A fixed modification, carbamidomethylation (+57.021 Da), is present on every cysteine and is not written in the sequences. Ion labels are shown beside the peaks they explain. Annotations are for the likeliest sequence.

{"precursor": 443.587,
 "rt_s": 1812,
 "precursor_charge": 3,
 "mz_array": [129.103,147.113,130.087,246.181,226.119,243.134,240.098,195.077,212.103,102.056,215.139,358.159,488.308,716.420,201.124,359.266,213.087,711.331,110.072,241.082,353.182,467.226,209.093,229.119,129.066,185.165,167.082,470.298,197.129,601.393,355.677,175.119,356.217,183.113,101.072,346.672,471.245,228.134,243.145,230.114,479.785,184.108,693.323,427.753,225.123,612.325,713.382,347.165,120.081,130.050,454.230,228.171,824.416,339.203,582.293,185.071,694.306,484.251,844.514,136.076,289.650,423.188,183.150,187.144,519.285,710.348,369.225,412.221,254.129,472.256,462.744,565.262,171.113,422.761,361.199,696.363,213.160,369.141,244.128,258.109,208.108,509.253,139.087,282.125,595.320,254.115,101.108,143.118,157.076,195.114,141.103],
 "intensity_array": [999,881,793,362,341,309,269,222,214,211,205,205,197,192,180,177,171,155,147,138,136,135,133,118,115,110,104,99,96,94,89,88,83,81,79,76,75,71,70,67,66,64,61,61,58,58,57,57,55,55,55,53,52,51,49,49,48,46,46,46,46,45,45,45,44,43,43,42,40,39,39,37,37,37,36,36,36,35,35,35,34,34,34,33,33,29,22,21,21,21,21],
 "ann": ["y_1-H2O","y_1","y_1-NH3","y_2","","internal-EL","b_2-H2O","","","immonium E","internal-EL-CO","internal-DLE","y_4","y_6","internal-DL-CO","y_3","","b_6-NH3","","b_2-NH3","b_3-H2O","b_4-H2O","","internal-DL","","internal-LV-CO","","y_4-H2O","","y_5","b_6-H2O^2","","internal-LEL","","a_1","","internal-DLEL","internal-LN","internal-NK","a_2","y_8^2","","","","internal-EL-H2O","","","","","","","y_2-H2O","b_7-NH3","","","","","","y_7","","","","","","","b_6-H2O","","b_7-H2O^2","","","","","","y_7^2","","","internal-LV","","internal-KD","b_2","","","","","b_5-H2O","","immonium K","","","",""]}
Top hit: QELNKDLELVK
Match probability: 99%
Theoretical neutral mass: 1327.7347 Da
Cleavages seen: 9 of 10
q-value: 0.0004
Organism: Equus caballus
Observed mass: 1327.739 Da

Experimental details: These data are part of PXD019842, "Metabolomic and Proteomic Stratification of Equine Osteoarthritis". The sample is from Equus caballus. Recorded for this sample: material: synovial fluid; extract: native (no depletion). Protease used: trypsin. Data acquired on Q Exactive.